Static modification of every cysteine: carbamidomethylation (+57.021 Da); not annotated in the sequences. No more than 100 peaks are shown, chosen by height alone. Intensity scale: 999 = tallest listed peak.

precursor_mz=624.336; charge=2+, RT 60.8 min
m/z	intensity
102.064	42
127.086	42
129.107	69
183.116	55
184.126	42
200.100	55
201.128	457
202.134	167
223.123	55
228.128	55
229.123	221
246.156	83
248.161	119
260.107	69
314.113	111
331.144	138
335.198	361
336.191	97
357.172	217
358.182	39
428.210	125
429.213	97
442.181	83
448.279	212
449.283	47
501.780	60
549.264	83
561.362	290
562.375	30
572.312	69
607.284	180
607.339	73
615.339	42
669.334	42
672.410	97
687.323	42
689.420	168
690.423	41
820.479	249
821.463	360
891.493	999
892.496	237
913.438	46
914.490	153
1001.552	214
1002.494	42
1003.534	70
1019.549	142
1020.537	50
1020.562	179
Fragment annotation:
mz,ion
248.161,y2 +TK
335.198,y3 +S
448.279,y4 +L
561.362,y5 +L
689.420,y6 +Q
891.493,y8 +AM
1019.549,y9 +Q
229.123,b2 +DL
357.172,b3 +Q
428.210,b4 +A
687.323,b6 +MQ
1001.552,y9-H2O
201.128,a2
615.339,parent-H2O^2
260.107,int. MQ
331.144,int. QAM
449.283,y4 isotope
690.423,y6 isotope
892.496,y8 isotope
Best match: DLQAMQLLSTK (confidence 99%)
Chemical formula: C53H94N14O18S | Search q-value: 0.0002 | Observed mass: 1246.657 Da

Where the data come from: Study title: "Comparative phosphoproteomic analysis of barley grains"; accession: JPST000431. Sample details: organism: Hordeum vulgare; material: seed embryo; extract: phosphopeptide enrichment (HAMMOC). Enzymatic digestion was performed using trypsin. The instrument in this experiment was TripleTOF 5600.